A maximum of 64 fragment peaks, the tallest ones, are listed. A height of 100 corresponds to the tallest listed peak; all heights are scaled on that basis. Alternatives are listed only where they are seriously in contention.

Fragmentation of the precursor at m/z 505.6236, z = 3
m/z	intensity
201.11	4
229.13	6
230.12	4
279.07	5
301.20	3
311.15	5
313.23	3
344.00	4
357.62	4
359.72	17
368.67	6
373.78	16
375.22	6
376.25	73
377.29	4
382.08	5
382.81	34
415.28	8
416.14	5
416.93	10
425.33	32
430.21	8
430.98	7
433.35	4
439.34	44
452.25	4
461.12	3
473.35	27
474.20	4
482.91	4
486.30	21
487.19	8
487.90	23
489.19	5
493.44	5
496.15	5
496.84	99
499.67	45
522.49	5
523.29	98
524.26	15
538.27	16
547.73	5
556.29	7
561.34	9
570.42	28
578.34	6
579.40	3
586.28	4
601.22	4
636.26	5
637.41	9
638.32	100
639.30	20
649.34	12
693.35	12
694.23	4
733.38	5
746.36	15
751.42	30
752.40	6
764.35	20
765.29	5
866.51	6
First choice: AGK[+229.1629]YDLDFK[+229.1629] (high, 99%)
Modifications: a TMT 6/10/11-plex tag on K3 and a TMT 6/10/11-plex tag on K9
Molecular formula: C65[13C]8H113N13[15N]2O19
Precursor mass error: -3.7 ppm
Bonds covered: 6 of 8
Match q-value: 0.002
Measured neutral mass: 1513.849 Da
Order not fixed by the main ion series: A1-K3
Peaks accounted for: 376.25 (y1) | 523.29 (y2) | 638.32 (y3) | 751.42 (y4) | 866.51 (y5) | 486.30 (b3) | 649.34 (b4) | 764.35 (b5) | 382.81 (b5^2+) | 439.34 (b6^2+) | 496.84 (b7^2+) | 570.42 (b8^2+) | 746.36 (b5-H2O) | 373.78 (b5-H2O^2+) | 430.21 (b6-H2O^2+) | 487.90 (b7-H2O^2+) | 561.34 (b8-H2O^2+) | 499.67 (precursor-H2O^3+) | 377.29 (y1 isotope) | 487.19 (b3 isotope) | 524.26 (y2 isotope) | 639.30 (y3 isotope) | 752.40 (y4 isotope) | 765.29 (b5 isotope)

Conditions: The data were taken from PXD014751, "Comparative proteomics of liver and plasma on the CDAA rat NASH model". Material from Rattus norvegicus was analysed. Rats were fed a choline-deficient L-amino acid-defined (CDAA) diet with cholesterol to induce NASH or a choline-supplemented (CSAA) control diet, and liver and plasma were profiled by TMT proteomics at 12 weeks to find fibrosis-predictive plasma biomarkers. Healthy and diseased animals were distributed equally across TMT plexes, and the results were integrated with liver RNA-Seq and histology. The sample: strain: Han Wistar (RjHan:WI); time: 12 weeks on diet; diet: CDAA and CSAA animals mixed in one TMT plex. Peptides were produced with trypsin as the protease. Spectra from Orbitrap Fusion Lumos, fragmentation method CID. Fragments were measured at unit resolution, so match them within 0.5 m/z.